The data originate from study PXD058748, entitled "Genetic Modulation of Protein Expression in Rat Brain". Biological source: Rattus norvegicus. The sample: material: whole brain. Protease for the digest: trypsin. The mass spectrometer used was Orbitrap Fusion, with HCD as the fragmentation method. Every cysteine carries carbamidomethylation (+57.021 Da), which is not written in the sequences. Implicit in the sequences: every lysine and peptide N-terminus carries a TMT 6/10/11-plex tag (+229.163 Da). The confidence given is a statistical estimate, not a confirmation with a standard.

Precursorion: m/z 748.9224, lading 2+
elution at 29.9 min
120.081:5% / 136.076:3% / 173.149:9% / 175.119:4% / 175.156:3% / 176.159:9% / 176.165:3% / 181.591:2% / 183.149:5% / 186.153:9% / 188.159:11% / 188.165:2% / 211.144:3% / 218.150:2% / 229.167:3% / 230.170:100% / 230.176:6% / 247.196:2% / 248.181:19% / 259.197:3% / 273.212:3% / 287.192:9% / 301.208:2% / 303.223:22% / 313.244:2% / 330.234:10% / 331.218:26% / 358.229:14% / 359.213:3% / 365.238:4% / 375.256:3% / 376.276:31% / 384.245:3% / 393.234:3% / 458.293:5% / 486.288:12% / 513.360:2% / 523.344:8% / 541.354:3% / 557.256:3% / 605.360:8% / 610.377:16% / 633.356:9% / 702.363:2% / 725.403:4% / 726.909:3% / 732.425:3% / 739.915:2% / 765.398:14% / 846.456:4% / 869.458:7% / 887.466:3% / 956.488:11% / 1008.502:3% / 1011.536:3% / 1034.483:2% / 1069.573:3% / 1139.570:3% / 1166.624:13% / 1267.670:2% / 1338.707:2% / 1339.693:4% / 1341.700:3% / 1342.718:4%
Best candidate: TPLSGSDSFK
Probability correct: 0.99
Molecular formula: C61[13C]8H111N13[15N]2O21
Theoretical neutral mass: 1495.8288 Da
Matched intensity: 52%
Bonds covered: 8 of 9
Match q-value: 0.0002
Measured neutral mass: 1495.830 Da
Stretches of unproven order: G5-S6
Annotated peaks:
mz,ion
376.276,y1
523.344,y2
610.377,y3
725.403,y4
869.458,y6
956.488,y7
1069.573,y8
1166.624,y9
331.218,b1
541.354,b3
887.466,b7
303.223,a1
513.360,a3
739.915,prec-H2O^2+
557.256,internal PLSGSD
120.081,imm. F
230.170,tag ion